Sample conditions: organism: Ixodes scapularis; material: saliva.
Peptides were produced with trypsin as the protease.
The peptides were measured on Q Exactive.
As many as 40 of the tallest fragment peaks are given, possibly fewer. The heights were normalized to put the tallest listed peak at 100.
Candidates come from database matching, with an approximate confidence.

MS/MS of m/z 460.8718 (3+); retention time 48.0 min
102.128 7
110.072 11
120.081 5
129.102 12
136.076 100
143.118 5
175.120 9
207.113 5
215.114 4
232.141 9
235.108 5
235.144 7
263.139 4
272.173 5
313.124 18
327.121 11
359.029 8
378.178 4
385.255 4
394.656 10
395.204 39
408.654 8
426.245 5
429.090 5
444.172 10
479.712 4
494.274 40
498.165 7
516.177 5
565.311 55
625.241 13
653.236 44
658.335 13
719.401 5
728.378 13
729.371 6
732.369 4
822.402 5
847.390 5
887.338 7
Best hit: C(+39.99)DKEHYAVYGR (70%); or something unlisted (30%)
Precursor neutral mass: 1379.594 Da
Peak labels:
110.072 imm H
136.076 imm Y
175.120 y1
207.113 YA-CO internal
215.114 y2-NH3
232.141 y2
235.108 YA internal
235.144 VY-CO internal
263.139 VY internal
327.121 b5++
378.178 y3-NH3
395.204 y3
408.654 b6++
444.172 b7++
494.274 y4
498.165 b4-H2O
516.177 b4
565.311 y5
625.241 a5
653.236 b5
728.378 y6
887.338 b7